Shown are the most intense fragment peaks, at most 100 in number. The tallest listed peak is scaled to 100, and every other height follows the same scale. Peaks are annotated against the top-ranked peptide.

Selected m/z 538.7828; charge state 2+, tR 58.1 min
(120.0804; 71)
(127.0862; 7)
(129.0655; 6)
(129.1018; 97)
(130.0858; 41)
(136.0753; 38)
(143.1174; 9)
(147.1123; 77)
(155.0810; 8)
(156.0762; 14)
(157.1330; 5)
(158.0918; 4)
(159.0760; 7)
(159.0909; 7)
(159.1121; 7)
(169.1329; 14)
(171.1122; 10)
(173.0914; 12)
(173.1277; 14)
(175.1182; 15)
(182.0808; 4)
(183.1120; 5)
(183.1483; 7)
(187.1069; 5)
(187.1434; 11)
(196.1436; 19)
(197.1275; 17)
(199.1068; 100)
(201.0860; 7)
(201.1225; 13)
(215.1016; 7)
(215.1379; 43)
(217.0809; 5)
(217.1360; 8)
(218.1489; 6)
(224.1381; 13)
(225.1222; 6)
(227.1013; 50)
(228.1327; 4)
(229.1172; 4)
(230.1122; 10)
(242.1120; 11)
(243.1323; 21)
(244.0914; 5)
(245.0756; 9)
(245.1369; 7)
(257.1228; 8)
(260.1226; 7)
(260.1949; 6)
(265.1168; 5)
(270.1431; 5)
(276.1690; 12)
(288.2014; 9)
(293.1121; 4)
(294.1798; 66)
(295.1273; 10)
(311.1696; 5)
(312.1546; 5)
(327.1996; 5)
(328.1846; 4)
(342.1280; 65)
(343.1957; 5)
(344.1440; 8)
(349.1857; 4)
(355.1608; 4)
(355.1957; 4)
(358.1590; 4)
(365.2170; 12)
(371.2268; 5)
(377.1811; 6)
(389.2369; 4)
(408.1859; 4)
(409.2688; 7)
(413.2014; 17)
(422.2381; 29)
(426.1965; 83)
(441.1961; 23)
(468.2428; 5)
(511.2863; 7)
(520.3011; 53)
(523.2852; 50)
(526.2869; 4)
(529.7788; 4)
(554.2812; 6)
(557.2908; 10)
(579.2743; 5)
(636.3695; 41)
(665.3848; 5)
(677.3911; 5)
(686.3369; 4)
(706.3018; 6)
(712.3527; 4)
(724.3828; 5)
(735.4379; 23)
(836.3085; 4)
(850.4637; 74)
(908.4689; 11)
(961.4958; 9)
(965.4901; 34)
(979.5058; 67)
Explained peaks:
  147.1123 y1 +K
  294.1798 y2 +F
  365.2170 y3 +A
  422.2381 y4 +G
  523.2852 y5 +T
  636.3695 y6 +I
  735.4379 y7 +V
  850.4637 y8 +D
  979.5058 y9 +E
  227.1013 b2 +PE
  342.1280 b3 +D
  441.1961 b4 +V
  554.2812 b5 +I
  712.3527 b7 +TG
  129.1018 y1-H2O
  130.0858 y1-NH3
  276.1690 y2-H2O
  961.4958 y9-H2O
  199.1068 a2
  413.2014 a4
  526.2869 a5
  529.7788 precursor-H2O^2
  129.0655 int(GA)
  159.0760 int(TG)
  187.1069 int(DV-CO)
  187.1434 int(IT-CO)
  197.1275 int(IT-H2O)
  215.1016 int(DV)
  215.1379 int(IT)
  217.0809 int(ED-CO)
  230.1122 int(TGA)
  245.0756 int(ED)
  328.1846 int(DVI)
  343.1957 int(ITGA)
  344.1440 int(EDV)
  371.2268 int(VITG)
  377.1811 int(TGAF)
  120.0804 immonium F
Ranking:
1) PEDVITGAFK 0.99
Modifications: none
Chemical formula: C49H77N11O16
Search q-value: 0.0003
Precursor neutral mass: 1075.551 Da
Order not shown by the fragments: none

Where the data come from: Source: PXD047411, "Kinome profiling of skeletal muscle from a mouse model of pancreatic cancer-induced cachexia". The sample is from Mus musculus. Recorded for this sample: strain: C57BL/6J; material: quadriceps muscle; extract: multiplexed kinase inhibitor bead enrichment. For digestion, trypsin was used. Fragmentation by HCD; spectra measured on Q Exactive HF.